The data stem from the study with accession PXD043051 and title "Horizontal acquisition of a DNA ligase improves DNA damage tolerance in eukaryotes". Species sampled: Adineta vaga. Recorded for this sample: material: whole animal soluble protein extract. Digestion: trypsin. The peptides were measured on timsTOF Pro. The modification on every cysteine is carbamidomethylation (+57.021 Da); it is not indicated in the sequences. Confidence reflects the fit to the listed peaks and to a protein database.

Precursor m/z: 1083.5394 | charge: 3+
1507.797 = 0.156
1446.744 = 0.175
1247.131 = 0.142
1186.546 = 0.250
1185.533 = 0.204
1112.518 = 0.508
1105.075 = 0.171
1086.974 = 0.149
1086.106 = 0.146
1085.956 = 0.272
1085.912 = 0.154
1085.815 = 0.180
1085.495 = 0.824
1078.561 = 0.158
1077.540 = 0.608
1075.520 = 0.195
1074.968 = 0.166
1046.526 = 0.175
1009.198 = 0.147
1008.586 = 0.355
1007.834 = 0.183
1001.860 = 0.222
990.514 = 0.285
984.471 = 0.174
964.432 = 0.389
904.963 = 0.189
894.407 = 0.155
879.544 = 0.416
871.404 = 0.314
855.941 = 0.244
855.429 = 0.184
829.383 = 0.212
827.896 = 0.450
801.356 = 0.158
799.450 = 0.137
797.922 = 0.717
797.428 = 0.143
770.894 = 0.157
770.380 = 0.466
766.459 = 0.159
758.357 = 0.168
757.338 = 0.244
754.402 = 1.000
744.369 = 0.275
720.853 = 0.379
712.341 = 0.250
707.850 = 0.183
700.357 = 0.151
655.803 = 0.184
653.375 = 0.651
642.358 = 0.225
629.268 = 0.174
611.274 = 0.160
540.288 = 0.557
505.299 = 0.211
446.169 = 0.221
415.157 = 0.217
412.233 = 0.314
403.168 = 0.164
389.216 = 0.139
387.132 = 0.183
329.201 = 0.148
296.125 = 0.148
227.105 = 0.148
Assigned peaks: no assignments
Best hit: unassigned
Observed mass: 3247.596 Da